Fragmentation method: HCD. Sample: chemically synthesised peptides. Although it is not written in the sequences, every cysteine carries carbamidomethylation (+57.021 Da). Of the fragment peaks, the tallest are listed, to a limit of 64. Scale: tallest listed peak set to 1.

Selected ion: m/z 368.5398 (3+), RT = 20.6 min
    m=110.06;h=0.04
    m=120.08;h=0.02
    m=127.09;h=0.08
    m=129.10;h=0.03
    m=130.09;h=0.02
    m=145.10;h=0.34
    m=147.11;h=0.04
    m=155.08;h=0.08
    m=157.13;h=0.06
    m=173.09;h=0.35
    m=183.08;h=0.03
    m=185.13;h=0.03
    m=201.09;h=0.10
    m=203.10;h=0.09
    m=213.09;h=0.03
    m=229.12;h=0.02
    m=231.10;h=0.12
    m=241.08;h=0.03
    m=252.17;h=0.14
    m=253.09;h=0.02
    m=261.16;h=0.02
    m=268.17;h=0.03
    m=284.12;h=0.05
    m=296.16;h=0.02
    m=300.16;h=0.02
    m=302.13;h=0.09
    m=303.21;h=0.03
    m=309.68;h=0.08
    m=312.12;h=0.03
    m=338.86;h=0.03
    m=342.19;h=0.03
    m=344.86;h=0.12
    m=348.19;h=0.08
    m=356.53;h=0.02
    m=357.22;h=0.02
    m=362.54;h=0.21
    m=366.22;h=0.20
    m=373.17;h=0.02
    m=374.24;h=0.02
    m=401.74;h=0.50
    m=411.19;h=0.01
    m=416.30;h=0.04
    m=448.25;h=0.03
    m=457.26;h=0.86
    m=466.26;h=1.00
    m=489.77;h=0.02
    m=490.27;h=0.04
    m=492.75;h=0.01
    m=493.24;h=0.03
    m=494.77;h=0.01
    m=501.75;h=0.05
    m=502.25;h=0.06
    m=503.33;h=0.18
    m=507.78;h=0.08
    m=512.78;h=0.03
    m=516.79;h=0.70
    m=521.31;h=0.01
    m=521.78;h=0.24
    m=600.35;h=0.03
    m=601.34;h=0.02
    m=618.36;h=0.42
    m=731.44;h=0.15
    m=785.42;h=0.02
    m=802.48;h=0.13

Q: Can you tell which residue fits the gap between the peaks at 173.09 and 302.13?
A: Observed difference: 129.04. Matching residue: glutamate (E). Residue mass: 129.04.

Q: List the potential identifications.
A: ATEAIDSLRK 0.99

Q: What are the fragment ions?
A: 129.10 y1-H2O | 130.09 y1-NH3 | 145.10 a2 | 147.11 y1 | 155.08 b2-H2O | 157.13 internal AI-CO | 173.09 b2 | 183.08 internal EA-H2O | 185.13 internal AI | 201.09 internal EA | 203.10 internal TE-CO | 213.09 internal TE-H2O | 229.12 internal ID | 231.10 internal TE | 252.17 y4²⁺ | 268.17 y7³⁺ | 284.12 b3-H2O | 300.16 internal AID | 302.13 b3 | 303.21 y2 | 309.68 y5²⁺ | 344.86 y9³⁺ | 357.22 y6-H2O²⁺ | 362.54 p-H2O³⁺ | 366.22 y6²⁺ | 373.17 b4 | 401.74 y7²⁺ | 416.30 y3 | 457.26 y8-H2O²⁺ | 466.26 y8²⁺ | 503.33 y4 | 507.78 y9-H2O²⁺ | 516.79 y9²⁺ | 600.35 y5-H2O | 618.36 y5 | 731.44 y6 | 802.48 y7